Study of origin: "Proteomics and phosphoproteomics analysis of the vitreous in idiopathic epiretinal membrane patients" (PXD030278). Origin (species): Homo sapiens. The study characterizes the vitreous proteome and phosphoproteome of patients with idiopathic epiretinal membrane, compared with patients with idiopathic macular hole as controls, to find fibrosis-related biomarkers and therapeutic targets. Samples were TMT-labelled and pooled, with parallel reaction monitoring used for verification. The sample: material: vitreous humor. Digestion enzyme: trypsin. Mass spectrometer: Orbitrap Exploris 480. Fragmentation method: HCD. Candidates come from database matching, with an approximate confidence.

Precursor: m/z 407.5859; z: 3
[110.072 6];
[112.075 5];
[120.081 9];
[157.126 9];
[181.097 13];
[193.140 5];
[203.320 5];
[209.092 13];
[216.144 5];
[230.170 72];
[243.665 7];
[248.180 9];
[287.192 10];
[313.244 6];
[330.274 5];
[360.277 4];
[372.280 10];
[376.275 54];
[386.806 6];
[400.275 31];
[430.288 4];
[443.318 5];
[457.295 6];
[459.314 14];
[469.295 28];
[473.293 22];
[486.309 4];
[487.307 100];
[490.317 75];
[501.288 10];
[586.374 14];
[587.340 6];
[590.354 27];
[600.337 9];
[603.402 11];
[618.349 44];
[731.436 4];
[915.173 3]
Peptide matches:
1. [TMT6plex]-GISMLNK[TMT6plex] (prob. 99%)
Modified residues: a TMT 6/10/11-plex tag on the N-terminus and a TMT 6/10/11-plex tag on K7; Molecular formula: C48[13C]8H99N11[15N]2O14S; Error: -0.5 ppm; Intensity explained: 78%; Species: Homo sapiens; Observed mass: 1219.736 Da; Order taken from the database: none
Ion assignments:
y1: 376.275
y2: 490.317
y3: 603.402
b1: 287.192
b2: 400.275
b3: 487.307
b4: 618.349
b5: 731.436
y2-NH3: 473.293
y3-NH3: 586.374
b3-H2O: 469.295
b4-H2O: 600.337
a2: 372.280
a3: 459.314
a4: 590.354
intact tag: 230.170